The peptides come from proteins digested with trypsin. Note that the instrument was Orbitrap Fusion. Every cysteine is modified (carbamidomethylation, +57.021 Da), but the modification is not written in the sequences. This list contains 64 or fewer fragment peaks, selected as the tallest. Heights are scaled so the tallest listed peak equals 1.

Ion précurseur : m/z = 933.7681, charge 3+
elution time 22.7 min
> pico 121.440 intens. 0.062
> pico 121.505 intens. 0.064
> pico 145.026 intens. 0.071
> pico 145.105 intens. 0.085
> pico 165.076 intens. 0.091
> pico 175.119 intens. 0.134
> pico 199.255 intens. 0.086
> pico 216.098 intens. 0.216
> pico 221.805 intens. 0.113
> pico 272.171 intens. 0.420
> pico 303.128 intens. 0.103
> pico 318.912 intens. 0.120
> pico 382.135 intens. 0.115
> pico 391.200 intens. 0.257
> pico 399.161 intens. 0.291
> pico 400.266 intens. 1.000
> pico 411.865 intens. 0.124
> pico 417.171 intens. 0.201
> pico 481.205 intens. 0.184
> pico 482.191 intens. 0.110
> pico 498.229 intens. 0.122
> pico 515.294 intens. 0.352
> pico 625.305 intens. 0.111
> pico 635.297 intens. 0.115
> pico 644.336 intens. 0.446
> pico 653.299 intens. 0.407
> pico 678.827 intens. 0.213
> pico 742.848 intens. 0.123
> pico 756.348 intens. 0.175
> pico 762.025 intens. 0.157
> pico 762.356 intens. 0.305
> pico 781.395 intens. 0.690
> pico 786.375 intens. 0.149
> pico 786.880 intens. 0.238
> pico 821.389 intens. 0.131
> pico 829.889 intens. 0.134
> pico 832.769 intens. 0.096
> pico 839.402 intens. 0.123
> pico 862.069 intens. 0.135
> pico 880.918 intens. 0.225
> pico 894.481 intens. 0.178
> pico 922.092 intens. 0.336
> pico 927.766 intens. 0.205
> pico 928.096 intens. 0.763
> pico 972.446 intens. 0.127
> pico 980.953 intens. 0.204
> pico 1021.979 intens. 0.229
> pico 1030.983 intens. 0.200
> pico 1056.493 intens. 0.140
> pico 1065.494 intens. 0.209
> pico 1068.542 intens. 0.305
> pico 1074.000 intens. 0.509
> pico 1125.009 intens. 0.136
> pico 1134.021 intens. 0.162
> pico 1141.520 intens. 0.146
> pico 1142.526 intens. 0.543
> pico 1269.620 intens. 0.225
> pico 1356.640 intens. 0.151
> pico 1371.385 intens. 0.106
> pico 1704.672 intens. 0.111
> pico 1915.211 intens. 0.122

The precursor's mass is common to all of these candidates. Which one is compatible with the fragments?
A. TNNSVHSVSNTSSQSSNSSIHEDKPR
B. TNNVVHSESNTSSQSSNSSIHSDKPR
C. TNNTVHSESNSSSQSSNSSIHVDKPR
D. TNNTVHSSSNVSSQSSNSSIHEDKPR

A.

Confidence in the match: 0.99
Assigned peaks: [(175.119, "y(1)"), (216.098, "b(2)"), (272.171, "y(2)"), (303.128, "int SNT"), (382.135, "int HED"), (391.200, "y(6) 2+"), (399.161, "b(4)-H2O"), (400.266, "y(3)"), (417.171, "b(4)"), (498.229, "b(5)-H2O"), (515.294, "y(4)"), (625.305, "a(6)"), (635.297, "b(6)-H2O"), (644.336, "y(5)"), (653.299, "b(6)"), (678.827, "y(12) 2+"), (742.848, "y(13) 2+"), (781.395, "y(6)"), (786.375, "y(14) 2+"), (786.880, "y(14) 2+ isotope"), (821.389, "b(8)-H2O"), (829.889, "y(15) 2+"), (839.402, "b(8)"), (862.069, "y(24) 3+"), (894.481, "y(7)"), (927.766, "precursor-H2O 3+"), (928.096, "precursor-NH3 3+"), (972.446, "y(18)-NH3 2+"), (980.953, "y(18) 2+"), (1021.979, "y(19)-NH3 2+"), (1065.494, "y(20)-NH3 2+"), (1068.542, "y(9)"), (1074.000, "y(20) 2+"), (1141.520, "b(11)"), (1142.526, "y(21) 2+"), (1269.620, "y(11)"), (1356.640, "y(12)")]